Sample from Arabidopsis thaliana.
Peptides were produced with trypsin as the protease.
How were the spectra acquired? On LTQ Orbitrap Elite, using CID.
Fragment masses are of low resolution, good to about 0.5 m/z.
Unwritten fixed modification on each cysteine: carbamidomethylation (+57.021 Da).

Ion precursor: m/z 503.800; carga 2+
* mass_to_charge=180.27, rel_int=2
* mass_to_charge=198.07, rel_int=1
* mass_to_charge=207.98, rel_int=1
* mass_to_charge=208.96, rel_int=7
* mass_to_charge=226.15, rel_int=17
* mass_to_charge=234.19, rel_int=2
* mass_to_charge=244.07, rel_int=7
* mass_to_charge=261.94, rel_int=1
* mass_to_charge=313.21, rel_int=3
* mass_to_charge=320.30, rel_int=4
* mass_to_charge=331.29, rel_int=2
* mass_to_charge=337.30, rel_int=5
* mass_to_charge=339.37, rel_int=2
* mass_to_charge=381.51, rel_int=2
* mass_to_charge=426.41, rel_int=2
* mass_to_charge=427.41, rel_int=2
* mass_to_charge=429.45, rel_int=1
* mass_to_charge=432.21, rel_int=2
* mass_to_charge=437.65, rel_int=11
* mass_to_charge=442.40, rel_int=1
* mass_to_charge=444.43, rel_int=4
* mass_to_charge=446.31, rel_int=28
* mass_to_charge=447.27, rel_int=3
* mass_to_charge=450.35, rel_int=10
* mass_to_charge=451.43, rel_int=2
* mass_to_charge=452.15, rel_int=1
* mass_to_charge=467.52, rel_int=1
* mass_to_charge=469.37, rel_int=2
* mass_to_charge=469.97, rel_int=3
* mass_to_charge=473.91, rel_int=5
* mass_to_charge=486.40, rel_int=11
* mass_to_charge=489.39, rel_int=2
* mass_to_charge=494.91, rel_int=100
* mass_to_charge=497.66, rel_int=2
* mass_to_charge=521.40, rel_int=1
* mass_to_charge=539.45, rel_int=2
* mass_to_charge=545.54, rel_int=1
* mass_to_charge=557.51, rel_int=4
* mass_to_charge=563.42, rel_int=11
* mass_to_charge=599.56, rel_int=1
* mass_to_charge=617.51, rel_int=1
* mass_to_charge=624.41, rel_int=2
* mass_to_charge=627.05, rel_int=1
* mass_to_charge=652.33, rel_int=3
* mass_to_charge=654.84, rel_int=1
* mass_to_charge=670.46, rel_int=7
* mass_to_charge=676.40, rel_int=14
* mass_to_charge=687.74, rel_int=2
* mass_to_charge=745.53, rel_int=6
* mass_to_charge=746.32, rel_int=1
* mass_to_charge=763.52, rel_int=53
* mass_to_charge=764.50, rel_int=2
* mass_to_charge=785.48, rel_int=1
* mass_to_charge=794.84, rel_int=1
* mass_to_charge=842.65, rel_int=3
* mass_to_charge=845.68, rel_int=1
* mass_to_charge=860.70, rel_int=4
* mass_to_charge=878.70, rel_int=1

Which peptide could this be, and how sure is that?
{"DKSIILW(+3.99)K": "90%"}

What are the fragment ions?
prec-H2O^2 494.91
y6 763.52
y7^2 446.31
b2-H2O 226.15
y5 676.40
y4 563.42
y7-H2O^2 437.65
y3 450.35
b2 244.07
b6 670.46
y6-H2O 745.53
y2 337.30
b4 444.43
b7 860.70
b5 557.51
y2-NH3 320.30
b7-H2O 842.65
b3-H2O 313.21
b6-H2O 652.33
y3-H2O 432.21
y6 M+1 764.50
y3 M+1 451.43
b3 331.29

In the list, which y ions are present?
y2, y3, y4, y5, y6 and y7.

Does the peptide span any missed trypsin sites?
No cut occurred after K2, so the count is 1.

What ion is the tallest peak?
The ion observed at m/z 494.91 is prec-H2O^2. It represents the whole peptide after loss of water.